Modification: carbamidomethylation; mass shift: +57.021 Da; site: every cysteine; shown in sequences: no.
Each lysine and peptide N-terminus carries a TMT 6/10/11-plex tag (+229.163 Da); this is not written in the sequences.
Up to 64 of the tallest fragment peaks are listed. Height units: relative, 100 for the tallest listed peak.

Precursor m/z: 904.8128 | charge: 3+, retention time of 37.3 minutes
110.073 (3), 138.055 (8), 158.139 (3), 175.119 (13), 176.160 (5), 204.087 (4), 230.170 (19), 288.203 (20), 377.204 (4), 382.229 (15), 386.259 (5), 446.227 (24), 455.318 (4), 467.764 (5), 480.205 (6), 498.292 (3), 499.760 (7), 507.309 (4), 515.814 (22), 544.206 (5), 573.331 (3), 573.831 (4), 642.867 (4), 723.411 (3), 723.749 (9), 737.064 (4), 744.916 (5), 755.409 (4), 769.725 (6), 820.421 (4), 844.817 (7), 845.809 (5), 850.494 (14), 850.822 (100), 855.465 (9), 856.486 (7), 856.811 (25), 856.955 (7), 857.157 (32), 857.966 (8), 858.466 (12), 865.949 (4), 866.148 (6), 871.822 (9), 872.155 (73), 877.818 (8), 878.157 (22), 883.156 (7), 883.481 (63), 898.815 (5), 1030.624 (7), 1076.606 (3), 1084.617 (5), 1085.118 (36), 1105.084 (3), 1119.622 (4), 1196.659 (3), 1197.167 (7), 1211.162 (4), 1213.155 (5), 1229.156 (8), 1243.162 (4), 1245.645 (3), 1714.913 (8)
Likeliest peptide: M[+15.9949]S[+79.9663]PKPELTEDQKQEIR (confident, 99%)
Theoretical neutral mass: 2711.4174 Da | Precursor error: -0.3 ppm | Intensity explained: 49% | Bonds covered: 8 of 15 | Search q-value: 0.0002 | Protein match: Centrin-2 (Cetn2, Q9R1K9) | Position in protein: 19-34 | Protein's organism: Mus musculus | Measured neutral mass: 2711.417 Da | Stretches of unproven order: P3-K4, P5-E6, L7-E9, Q11-E14
Peaks accounted for:
- 175.12: y1
- 230.17: cleaved tag
- 288.20: y2
- 377.20: b1
- 446.23: b2-H3PO4
- 480.21: b2-CH4SO
- 499.76: b4++
- 507.31: y6-NH3++
- 515.81: y6++
- 544.21: b2
- 573.33: y7++
- 573.83: y7++ isotope
- 723.75: y14+++
- 744.92: y10++
- 856.96: b11-H3PO4++
- 857.97: y12++
- 858.47: y12++ isotope
- 872.16: precursor-H3PO4+++
- 883.48: precursor-CH4SO+++
- 898.82: precursor-H2O+++
- 1030.62: y6
- 1076.61: y14-NH3++
- 1085.12: y14++
- 1119.62: y15-H3PO4++
- 1714.91: y12

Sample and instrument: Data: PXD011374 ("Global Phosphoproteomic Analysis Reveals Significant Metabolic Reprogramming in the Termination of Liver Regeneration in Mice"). The material is from Mus musculus. The sample: material: liver; extract: phosphopeptides (IMAC enrichment). Digested with trypsin. Data were collected with HCD fragmentation on Q Exactive Plus.